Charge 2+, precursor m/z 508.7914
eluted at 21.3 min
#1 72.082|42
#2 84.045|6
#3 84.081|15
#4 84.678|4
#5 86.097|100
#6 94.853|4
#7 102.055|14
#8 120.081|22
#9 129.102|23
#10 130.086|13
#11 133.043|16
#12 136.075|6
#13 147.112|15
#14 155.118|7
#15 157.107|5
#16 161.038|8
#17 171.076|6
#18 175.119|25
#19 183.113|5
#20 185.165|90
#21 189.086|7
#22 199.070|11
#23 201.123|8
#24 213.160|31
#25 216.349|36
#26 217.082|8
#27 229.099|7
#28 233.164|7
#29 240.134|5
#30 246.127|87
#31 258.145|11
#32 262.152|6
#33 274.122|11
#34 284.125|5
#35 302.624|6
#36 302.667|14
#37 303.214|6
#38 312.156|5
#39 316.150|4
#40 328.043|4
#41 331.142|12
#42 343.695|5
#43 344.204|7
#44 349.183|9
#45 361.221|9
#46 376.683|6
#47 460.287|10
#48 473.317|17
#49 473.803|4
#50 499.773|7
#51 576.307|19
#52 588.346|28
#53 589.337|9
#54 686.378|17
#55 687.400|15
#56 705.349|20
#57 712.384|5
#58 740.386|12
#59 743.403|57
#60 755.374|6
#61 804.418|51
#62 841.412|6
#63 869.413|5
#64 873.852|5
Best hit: VIVENLSSR, 99%
PTMs: none
Elemental formula: C43H77N13O15
Calculated mass: 1015.5662 Da
Precursor mass error: +2.0 ppm
Intensity explained: 40%
Backbone bonds with an ion: 6 of 8
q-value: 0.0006
Protein's organism: Echinococcus multilocularis
Precursor neutral mass: 1015.568 Da
Peak labels: 72.08 [imm V]; 84.05 [imm E-H2O]; 86.10 [imm L/I]; 102.06 [imm E]; 157.11 [y1-H2O]; 175.12 [y1]; 185.17 [a2]; 213.16 [b2]; 262.15 [y2]; 349.18 [y3]; 576.31 [y5]; 705.35 [y6]; 804.42 [y7]

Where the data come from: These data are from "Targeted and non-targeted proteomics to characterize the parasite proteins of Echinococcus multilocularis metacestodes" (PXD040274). The sample material stems from Echinococcus multilocularis. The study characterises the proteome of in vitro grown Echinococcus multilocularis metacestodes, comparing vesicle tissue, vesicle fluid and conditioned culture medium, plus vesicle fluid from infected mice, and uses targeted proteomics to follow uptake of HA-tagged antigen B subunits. The protease here was trypsin. Fragmentation method: HCD.